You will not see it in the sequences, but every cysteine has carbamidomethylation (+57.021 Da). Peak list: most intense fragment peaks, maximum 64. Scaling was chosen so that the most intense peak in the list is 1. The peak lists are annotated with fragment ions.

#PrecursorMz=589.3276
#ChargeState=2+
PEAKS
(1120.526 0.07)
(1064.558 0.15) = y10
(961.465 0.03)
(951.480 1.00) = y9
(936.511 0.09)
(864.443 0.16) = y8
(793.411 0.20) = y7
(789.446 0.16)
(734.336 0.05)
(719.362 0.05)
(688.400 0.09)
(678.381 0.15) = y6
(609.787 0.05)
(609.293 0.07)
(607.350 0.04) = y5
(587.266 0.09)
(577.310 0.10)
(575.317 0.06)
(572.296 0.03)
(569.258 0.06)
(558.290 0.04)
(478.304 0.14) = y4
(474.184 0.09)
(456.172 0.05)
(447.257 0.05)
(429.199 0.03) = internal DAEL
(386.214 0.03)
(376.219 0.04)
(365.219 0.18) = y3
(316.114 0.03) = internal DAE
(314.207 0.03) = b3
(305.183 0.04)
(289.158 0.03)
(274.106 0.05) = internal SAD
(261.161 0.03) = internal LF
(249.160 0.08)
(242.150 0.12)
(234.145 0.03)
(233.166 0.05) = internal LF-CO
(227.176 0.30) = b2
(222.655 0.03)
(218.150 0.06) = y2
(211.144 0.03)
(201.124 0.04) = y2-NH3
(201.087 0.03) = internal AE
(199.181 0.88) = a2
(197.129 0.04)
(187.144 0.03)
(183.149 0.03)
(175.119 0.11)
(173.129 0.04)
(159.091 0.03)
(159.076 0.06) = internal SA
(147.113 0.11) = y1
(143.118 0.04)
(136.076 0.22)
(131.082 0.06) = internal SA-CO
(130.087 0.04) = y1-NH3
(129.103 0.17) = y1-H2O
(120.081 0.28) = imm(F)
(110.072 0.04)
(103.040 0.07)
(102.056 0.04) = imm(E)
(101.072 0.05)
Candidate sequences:
#1 ILSADAELFAK, high
Modified residues: none; Chemical formula: C54H88N12O17; Calculated monoisotopic mass: 1176.6390 Da; Mass error: +1.4 ppm; Share of listed intensity explained: 65%; Bonds covered: 10 of 10; Protein: T-complex protein 1 subunit alpha (Tb11.01.8510, Q381B0); Location: 117-127; Organism: Trypanosoma brucei; Order taken from the database: none

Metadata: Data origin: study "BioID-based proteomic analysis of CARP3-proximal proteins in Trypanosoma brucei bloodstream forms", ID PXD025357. Organism of origin: Trypanosoma brucei. Sample details: material: cells; time: bloodstream form. For digestion, trypsin was used. The instrument used was Q Exactive. These are deconvoluted peaks, so an ion of higher charge, the precursor included, can appear at its 1+ m/z.